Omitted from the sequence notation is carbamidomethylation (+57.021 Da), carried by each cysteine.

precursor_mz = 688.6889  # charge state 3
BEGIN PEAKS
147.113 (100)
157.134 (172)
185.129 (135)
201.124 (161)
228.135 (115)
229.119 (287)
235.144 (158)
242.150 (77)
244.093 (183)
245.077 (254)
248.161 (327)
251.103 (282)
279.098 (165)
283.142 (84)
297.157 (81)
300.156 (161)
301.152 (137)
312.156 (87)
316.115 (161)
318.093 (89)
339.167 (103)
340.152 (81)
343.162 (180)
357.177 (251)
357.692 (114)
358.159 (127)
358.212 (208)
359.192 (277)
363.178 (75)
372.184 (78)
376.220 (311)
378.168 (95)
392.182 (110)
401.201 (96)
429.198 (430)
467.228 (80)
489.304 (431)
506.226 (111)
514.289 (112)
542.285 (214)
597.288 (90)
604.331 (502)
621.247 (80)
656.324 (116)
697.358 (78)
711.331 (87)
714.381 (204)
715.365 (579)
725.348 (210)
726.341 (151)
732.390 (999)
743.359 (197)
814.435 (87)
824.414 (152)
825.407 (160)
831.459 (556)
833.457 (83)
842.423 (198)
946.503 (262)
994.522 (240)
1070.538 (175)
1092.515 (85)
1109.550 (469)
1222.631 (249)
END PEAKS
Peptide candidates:
- LADEINSVIDYVQDIQTK, confident
Theoretical neutral mass: 2063.0423 Da | Intensity explained: 88% | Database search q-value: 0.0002 | Residues whose order the peaks leave open: L1-A2
Marked peaks: y(1) at 147.113 | a(2) at 157.134 | b(2) at 185.129 | internal ID-CO at 201.124 | internal IN at 228.135 | internal ID at 229.119 | internal IQ at 242.150 | internal QD at 244.093 | internal DE at 245.077 | y(2) at 248.161 | internal DY-CO at 251.103 | internal DY at 279.098 | internal NSV-H2O at 283.142 | b(3) at 300.156 | internal NSV at 301.152 | internal ADE at 316.115 | internal EIN-H2O at 339.167 | internal DEI-H2O at 340.152 | internal VQD at 343.162 | internal EIN at 357.177 | y(6)-H2O^2 at 357.692 | internal DEI at 358.159 | y(3)-H2O at 358.212 | y(3)-NH3 at 359.192 | y(3) at 376.220 | internal DYV at 378.168 | internal IDY at 392.182 | a(4) at 401.201 | b(4) at 429.198 | y(4) at 489.304 | internal DYVQ at 506.226 | a(5) at 514.289 | b(5) at 542.285 | y(5) at 604.331 | b(6) at 656.324 | y(6)-H2O at 714.381 | y(6)-NH3 at 715.365 | b(7)-H2O at 725.348 | y(6) at 732.390 | b(7) at 743.359 | y(7)-NH3 at 814.435 | b(8)-H2O at 824.414 | b(8)-NH3 at 825.407 | y(7) at 831.459 | b(8) at 842.423 | y(8) at 994.522 | b(10) at 1070.538 | y(9)-NH3 at 1092.515 | y(9) at 1109.550 | y(10) at 1222.631

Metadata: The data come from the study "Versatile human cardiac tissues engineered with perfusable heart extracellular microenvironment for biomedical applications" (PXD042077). Species of origin: Sus scrofa domesticus. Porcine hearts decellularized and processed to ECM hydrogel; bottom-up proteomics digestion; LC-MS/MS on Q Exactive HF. Recorded for this sample: material: decellularized heart extracellular matrix hydrogel. Cleaved with trypsin. The mass spectrometer used was Q Exactive HF, with HCD as the fragmentation method.